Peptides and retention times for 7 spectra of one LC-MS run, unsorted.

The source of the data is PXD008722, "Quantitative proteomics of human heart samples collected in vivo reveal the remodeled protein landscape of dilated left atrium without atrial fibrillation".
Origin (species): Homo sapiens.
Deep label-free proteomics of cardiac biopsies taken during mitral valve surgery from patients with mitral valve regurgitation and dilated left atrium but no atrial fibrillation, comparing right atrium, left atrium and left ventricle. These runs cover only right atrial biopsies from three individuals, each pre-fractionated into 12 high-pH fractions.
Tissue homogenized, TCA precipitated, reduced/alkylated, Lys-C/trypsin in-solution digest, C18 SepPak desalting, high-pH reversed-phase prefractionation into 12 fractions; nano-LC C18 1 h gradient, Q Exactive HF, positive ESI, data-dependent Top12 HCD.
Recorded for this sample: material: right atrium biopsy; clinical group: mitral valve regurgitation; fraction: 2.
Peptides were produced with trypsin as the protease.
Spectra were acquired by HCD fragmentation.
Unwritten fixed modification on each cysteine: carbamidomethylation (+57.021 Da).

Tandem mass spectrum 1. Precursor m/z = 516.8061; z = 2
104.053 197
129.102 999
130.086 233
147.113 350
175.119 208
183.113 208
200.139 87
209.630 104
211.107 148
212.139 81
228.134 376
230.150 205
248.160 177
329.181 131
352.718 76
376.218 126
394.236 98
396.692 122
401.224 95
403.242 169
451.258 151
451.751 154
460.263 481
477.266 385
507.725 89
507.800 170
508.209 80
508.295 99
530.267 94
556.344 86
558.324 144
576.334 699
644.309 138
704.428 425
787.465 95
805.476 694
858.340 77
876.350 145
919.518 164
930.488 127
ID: LNTKVTGATK
Probability: 99%
Annotation: y_1-18 (129.102) | y_6 (576.334) | y_8 (805.476) | y_9(2+) (460.263) | y_7 (704.428) | y_5 (477.266) | b_2 (228.134) | y_1 (147.113) | y_1-17 (130.086) | y_2-18 (230.150) | y_2 (248.160) | p-18(2+) (507.800) | y_8(2+) (403.242) | y_9 (919.518) | y_9-17(2+) (451.751) | y_9-18(2+) (451.258) | b_2-17 (211.107) | y_6-18 (558.324) | b_3 (329.181) | y_4 (376.218) | p-17(2+) (508.295) | y_8-18(2+) (394.236) | y_8-18 (787.465) | a_2 (200.139) | b_5 (556.344) | y_7(2+) (352.718)
Recorded at 9.5 min

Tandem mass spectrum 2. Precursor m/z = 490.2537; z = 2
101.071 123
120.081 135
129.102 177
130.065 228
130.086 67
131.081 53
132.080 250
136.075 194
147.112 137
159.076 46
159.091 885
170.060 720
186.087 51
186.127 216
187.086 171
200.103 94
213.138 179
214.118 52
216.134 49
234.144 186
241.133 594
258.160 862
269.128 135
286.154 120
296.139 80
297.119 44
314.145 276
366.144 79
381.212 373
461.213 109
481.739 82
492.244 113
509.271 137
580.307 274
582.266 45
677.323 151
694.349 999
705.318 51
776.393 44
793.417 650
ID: WVNAQFSK
Probability: 99%
Annotation: y_6 (694.349) | immonium W (159.091) | a_2 (258.160) | y_7 (793.417) | y_3 (381.212) | internal NAQ (314.145) | y_5 (580.307) | y_2 (234.144) | y_1-18 (129.102) | y_6-17 (677.323) | y_4 (509.271) | y_1 (147.112) | immonium F (120.081) | immonium Q (101.071) | b_2 (286.154) | y_4-17 (492.244) | internal NAQF (461.213) | internal AQ (200.103) | p-17(2+) (481.739) | y_1-17 (130.086) | internal VN (214.118) | internal NA (186.087) | y_2-18 (216.134) | b_5-17 (582.266) | y_7-17 (776.393)
Recorded at 26.8 min

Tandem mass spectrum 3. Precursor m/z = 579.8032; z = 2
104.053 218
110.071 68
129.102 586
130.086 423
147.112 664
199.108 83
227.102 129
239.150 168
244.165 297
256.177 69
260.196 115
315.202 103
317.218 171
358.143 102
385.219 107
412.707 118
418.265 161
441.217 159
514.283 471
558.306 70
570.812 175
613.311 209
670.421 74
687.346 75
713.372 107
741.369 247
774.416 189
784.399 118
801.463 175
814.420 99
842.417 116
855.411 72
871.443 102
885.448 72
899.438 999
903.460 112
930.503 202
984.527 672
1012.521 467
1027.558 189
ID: MPEMNIKAPK
Probability: 99%
Annotation: y_1 (147.112) | y_1-18 (129.102) | y_9(2+) (514.283) | y_1-17 (130.086) | y_2 (244.165) | immonium M (104.053) | y_8 (930.503) | y_9 (1027.558) | y_7 (801.463) | y_3 (315.202) | b_3 (358.143) | y_6 (670.421)
Recorded at 26.7 min

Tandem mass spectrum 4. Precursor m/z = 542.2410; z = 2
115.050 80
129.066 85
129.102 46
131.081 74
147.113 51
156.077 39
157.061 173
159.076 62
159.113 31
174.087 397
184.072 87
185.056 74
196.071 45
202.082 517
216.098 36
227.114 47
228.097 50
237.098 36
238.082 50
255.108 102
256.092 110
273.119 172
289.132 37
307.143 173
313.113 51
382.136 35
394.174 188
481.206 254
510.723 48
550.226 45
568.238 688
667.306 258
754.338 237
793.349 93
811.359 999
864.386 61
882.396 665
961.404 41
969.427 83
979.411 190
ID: NSAGSVSSSCK
Probability: 99%
Annotation: y_8 (811.359) | y_5 (568.238) | y_9 (882.396) | b_2 (202.082) | a_2 (174.087) | y_6 (667.306) | y_4 (481.206) | y_7 (754.338) | y_3 (394.174) | y_2 (307.143) | b_3 (273.119) | b_3-17 (256.092) | b_3-18 (255.108) | y_8-18 (793.349) | b_2-18 (184.072) | internal AG (129.066) | y_10 (969.427) | b_2-17 (185.056) | internal SA-28 (131.081) | internal SA (159.076) | y_9-18 (864.386) | y_1 (147.113) | b_4-17 (313.113) | y_1-18 (129.102) | y_5-18 (550.226) | y_2-18 (289.132) | internal SAG (216.098)
Recorded at 5.7 min

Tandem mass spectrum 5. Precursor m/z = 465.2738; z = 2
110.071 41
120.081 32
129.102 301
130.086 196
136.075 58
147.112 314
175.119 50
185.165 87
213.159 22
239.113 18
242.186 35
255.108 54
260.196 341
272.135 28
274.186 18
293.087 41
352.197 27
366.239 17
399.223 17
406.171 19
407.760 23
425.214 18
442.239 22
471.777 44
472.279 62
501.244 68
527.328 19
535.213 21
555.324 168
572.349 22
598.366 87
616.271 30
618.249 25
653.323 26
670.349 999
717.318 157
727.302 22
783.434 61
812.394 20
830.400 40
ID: DRIGLDIK
Probability: 99%
Annotation: b_6 (670.349) | y_2 (260.196) | y_1 (147.112) | y_1-18 (129.102) | y_1-17 (130.086) | b_5 (555.324) | b_7 (783.434) | b_2-17 (255.108) | y_2-18 (242.186) | b_2 (272.135) | b_6-17 (653.323) | y_7(2+) (407.760) | b_4 (442.239) | a_5 (527.328) | b_4-17 (425.214) | internal IGLD (399.223)
Recorded at 26.5 min

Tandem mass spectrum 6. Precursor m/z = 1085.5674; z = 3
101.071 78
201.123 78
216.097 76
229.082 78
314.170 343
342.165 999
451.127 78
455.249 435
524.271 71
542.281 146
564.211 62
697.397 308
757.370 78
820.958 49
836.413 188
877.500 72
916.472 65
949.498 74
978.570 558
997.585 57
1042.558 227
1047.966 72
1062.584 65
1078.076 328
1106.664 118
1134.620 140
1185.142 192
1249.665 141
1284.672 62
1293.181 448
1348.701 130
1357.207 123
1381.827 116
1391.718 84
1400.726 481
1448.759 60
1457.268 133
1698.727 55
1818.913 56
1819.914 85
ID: [+42.0106]-ADILSQSETLASQDLSGDFKKPALPVSPAAR
Probability: 99%
Annotation: b_3 (342.165) | y_10 (978.570) | y_27(2+) (1400.726) | y_25(2+) (1293.181) | b_4 (455.249) | a_3 (314.170) | y_21(2+) (1078.076) | y_7 (697.397) | y_20(2+) (1042.558) | y_23(2+) (1185.142) | b_5 (542.281) | y_24(2+) (1249.665) | y_22(2+) (1134.620) | y_28(2+) (1457.268) | y_26-17(2+) (1348.701) | y_26(2+) (1357.207) | y_11 (1106.664) | y_13 (1381.827) | y_27-18(2+) (1391.718) | immonium Q (101.071) | internal LS (201.123) | b_2 (229.082) | b_7 (757.370) | internal SQ (216.097) | y_17(2+) (877.500) | b_5-18 (524.271) | y_25-17(2+) (1284.672) | y_28-17(2+) (1448.759) | y_16(2+) (820.958)
Recorded at 55.6 min

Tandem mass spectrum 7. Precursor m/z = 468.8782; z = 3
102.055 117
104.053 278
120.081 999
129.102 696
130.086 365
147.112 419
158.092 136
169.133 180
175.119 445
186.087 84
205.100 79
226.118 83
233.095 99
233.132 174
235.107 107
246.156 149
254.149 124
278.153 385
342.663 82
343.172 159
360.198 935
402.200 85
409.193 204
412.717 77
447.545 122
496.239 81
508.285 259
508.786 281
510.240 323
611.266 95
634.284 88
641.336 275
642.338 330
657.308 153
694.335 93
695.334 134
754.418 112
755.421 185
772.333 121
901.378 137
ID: M[+15.9949]LDKEDFTMMK
Probability: 99%
Annotation: immonium F (120.081) | y_1-18 (129.102) | y_1 (147.112) | y_2 (278.153) | y_1-17 (130.086) | y_4 (510.240) | immonium M (104.053) | y_3 (409.193) | a_2 (233.132) | y_5 (657.308) | y_7 (901.378) | p-64(3+) (447.545) | y_6 (772.333) | immonium E (102.055) | y_3(2+) (205.100)
Recorded at 31.7 min